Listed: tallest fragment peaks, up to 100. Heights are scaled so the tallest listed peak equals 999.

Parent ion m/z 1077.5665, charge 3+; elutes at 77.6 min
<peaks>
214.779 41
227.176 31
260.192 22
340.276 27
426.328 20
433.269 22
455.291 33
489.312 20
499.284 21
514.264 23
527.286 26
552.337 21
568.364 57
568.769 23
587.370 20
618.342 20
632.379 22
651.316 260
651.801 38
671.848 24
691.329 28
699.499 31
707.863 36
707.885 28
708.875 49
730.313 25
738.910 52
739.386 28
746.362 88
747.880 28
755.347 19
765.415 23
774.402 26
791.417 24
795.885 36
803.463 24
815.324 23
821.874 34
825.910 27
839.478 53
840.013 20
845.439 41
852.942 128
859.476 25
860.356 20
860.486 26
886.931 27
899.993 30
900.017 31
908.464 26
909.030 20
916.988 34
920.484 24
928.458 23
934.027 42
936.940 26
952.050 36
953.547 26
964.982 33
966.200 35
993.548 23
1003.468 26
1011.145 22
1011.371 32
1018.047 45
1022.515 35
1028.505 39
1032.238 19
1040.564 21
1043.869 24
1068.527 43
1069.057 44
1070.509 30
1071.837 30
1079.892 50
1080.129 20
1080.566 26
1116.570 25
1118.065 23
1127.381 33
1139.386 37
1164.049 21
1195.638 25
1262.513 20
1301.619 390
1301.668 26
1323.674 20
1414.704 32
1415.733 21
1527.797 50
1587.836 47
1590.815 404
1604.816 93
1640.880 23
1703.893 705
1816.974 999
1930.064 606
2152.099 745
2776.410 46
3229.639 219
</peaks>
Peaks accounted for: 260.192 y2, 489.312 y5, 618.342 y6, 1301.619 y12, 651.316 y12²⁺, 1414.704 y13, 707.863 y13²⁺, 1527.797 y14, 1640.880 y15, 2776.410 y25, 455.291 b4, 552.337 b5, 746.362 b13²⁺, 1590.815 b14, 1703.893 b15, 1816.974 b16, 1930.064 b17, 899.993 b16-H2O²⁺, 227.176 int(IL)
Best candidate: VLELPYEGKDLSM(ox)VILLPDDIQDEATGLK [fairly confident]
Elemental formula: C144H236N32O49S | Calculated monoisotopic mass: 3229.6680 Da | Bond coverage: 10 of 28 | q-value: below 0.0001 | Protein: Leukocyte elastase inhibitor (SERPINB1, Q1JPB0) | Protein positions: 215-243 | Species: Bos taurus | Precursor neutral mass: 3229.678 Da

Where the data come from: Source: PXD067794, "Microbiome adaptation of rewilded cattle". Sample: Bos taurus. Conditions of this sample: material: feces; setting: rewilded free-ranging herd, forest and coastal foraging; extract: microbial cell protein, in-gel tryptic digest. Digestion of the proteins employed trypsin. Measured on timsTOF Pro.